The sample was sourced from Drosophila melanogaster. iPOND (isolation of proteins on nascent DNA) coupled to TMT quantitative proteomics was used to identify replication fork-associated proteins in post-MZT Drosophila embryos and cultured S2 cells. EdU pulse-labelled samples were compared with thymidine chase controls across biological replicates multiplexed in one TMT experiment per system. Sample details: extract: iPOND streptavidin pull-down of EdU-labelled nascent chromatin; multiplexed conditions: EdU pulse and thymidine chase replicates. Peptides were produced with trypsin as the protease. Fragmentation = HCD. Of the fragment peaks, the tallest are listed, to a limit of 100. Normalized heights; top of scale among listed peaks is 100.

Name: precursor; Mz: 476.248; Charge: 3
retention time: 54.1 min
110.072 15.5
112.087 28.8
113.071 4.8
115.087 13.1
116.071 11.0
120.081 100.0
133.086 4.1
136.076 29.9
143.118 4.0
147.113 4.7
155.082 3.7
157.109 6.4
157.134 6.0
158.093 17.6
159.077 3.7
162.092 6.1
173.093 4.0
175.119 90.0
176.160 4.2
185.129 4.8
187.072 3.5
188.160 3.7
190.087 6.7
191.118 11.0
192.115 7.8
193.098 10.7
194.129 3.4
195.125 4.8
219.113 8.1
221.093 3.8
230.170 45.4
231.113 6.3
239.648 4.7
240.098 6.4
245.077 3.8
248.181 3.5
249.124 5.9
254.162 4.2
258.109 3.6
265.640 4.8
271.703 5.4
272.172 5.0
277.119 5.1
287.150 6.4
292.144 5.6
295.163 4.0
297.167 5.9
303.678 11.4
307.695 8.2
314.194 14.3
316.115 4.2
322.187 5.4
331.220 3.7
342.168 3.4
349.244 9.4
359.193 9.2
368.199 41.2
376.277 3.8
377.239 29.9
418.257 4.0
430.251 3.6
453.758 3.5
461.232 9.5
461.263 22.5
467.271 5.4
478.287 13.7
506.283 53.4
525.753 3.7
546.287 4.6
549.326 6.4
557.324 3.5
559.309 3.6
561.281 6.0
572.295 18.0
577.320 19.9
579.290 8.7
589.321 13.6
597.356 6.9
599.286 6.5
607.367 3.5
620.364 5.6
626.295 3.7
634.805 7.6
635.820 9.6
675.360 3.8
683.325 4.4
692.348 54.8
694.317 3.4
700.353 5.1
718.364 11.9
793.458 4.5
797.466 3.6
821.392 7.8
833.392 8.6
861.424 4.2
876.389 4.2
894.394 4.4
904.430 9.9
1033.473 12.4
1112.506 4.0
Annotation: 120.081: immonium F; 175.119: y1; 692.348: b4; 506.283: b2; 230.170: tag ion; 368.199: y5++; 377.239: b1; 112.087: immonium R-NH3; 461.263: y3-NH3; 577.320: b3; 158.093: y1-NH3; 314.194: y2-NH3; 478.287: y3; 589.321: y4-NH3; 1033.473: y8-NH3; 718.364: y5-NH3; 303.678: y4++; 904.430: y7-NH3; 461.232: y7++; 349.244: a1; 833.392: y6-NH3; 821.392: b5; 549.326: a3; 157.109: y1-H2O; 561.281: internal-Q(+0.98)QFR; 239.648: y3++; 316.115: internal-EAD; 295.163: y4-NH3++; 245.077: internal-DQ(+0.98); 331.220: y2; 159.077: internal-AD-CO; 525.753: y8++; 559.309: b3-H2O; 258.109: internal-Q(+0.98)Q; 187.072: internal-AD
Rank 1: (+229.16)-FEADQ(+0.98)QFRR (prob. 98%)
PTMs: a TMT 6/10/11-plex tag on the N-terminus and deamidation on Q5 | Theoretical neutral mass: 1425.7204 Da | Explained intensity: 63% | Cleavages seen: 8 of 8 | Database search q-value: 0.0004 | Precursor neutral mass: 1425.722 Da